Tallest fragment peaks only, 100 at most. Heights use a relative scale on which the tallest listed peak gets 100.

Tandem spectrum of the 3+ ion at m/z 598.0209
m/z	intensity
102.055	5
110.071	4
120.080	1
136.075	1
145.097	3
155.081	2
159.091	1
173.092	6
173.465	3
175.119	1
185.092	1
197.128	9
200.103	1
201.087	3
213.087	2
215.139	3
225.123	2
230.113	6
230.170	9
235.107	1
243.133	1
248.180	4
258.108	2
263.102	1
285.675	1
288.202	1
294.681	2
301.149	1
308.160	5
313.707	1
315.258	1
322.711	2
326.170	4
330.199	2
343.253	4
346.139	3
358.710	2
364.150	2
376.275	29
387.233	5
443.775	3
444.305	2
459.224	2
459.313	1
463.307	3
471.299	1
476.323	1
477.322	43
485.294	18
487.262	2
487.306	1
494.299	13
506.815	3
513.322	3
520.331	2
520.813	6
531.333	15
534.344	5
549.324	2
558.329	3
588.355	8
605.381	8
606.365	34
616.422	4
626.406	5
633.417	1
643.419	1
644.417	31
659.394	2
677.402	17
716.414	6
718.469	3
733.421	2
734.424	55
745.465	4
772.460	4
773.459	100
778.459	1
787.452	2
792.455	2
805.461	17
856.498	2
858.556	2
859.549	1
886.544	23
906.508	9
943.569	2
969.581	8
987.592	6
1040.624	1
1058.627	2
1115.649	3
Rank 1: [TMT6plex]-ITSIEITAGAETK[TMT6plex] (prob. 99%)
Calculated mass: 1791.0395 Da | Precursor mass error: +0.8 ppm | Matched intensity: 78% | Cleavages seen: 12 of 12 | Protein: RNA recognition motif-containing protein (CTHT_0044440, G0S940) | Protein's organism: Chaetomium thermophilum | Measured neutral mass: 1791.041 Da
Marked peaks: 773.459 [b5] | 734.424 [y5] | 477.322 [y2] | 606.365 [y3] | 644.417 [b4] | 376.275 [y1] | 886.544 [b6] | 805.461 [y6] | 677.402 [y4] | 531.333 [b3] | 230.170 [whole tag] | 906.508 [y7] | 197.128 [internal-IT-H2O] | 969.581 [b7-H2O] | 588.355 [y3-H2O] | 987.592 [b7] | 716.414 [y5-H2O] | 173.092 [internal-TA] | 230.113 [internal-TAG] | 102.055 [imm E] | 626.406 [b4-H2O] | 745.465 [a5] | 616.422 [a4] | 343.253 [b1] | 513.322 [b3-H2O] | 215.139 [internal-IT] | 1115.649 [b9] | 201.087 [internal-AE] | 145.097 [internal-TA-CO] | 787.452 [y6-H2O] | 444.305 [b2] | 155.081 [internal-TA-H2O] | 330.199 [y4-H2O^2] | 659.394 [y4-H2O] | 358.710 [y5-H2O^2] | 225.123 [internal-IE-H2O] | 258.108 [internal-GAE] | 1058.627 [b8] | 294.681 [y3-H2O^2] | 200.103 [internal-AGA] | 459.313 [y2-H2O] | 1040.624 [b8-H2O] | 301.149 [internal-TAGA] | 243.133 [internal-IE] | 315.258 [a1]

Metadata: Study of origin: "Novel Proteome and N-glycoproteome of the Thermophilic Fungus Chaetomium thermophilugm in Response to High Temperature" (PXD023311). Species: Thermochaetoides thermophila. Sample conditions: strain: CGMCC 3.17990; material: mycelium; medium: CCM medium; time: 3 days growth; temperature: 30, 50 and 55 °C mixed in one TMT set; fraction: 1. Cleaved with trypsin. Fragmentation: HCD; instrument: Q Exactive Plus.